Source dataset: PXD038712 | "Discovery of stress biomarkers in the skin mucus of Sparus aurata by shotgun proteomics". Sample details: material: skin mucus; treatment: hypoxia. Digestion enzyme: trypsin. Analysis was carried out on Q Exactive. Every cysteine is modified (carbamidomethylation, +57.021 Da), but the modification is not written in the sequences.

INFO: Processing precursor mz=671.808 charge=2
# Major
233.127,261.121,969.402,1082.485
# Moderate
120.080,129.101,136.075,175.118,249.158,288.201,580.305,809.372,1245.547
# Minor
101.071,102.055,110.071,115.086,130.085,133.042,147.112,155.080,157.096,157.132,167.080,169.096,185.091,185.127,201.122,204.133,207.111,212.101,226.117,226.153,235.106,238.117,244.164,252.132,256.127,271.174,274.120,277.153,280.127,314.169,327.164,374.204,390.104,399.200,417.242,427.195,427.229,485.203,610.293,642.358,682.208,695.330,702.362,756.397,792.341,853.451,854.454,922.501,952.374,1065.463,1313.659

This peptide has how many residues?
A total of 10 residues.

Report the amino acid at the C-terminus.
Arginine, symbol R.

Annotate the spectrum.
  102.06 immonium E
  133.04 immonium C(cam)
  136.08 immonium Y
  175.12 y1
  233.13 a2
  249.16 internal YI-CO
  261.12 b2
  271.17 y2-NH3
  274.12 internal IC
  277.15 internal YI
  288.20 y2
  374.20 b3
  390.10 internal CND
  417.24 y3
  485.20 y7++
  580.31 y4
  695.33 y5
  792.34 y6-NH3
  809.37 y6
  952.37 y7-NH3
  969.40 y7
  1065.46 y8-NH3
  1082.49 y8
  1245.55 y9

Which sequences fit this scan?
PYICNDYEIR 99%

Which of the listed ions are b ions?
b2 and b3.